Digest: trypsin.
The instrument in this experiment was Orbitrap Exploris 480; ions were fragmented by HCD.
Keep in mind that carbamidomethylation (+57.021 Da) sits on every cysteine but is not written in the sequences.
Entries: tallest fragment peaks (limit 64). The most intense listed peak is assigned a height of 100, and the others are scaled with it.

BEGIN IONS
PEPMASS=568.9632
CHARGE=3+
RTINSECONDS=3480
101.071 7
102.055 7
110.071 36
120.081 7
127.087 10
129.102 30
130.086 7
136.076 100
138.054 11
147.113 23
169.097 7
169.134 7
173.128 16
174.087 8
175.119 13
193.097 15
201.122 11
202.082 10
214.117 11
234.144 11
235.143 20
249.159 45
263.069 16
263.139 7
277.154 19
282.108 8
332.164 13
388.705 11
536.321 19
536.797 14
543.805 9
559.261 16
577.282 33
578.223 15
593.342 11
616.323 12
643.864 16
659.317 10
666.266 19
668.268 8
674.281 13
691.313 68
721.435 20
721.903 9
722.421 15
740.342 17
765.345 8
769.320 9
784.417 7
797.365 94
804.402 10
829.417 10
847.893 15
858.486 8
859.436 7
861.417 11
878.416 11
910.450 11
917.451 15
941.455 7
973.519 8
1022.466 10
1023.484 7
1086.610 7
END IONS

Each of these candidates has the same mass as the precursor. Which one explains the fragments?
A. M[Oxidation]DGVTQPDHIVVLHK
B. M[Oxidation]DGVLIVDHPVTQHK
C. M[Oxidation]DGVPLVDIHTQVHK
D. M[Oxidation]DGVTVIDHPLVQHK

M[Oxidation]DGVTVIDHPLVQHK, listed as D.

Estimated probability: 0.99
Fragment matches:
- 147.113: y(1)
- 721.435: y(6)
- 858.486: y(7)
- 973.519: y(8)
- 1086.610: y(9)
- 543.805: y(9) 2+
- 593.342: y(10) 2+
- 643.864: y(11) 2+
- 721.903: y(13) 2+
- 263.069: b(2)
- 129.102: y(1)-H2O
- 130.086: y(1)-NH3
- 101.071: imm Q
- 110.071: imm H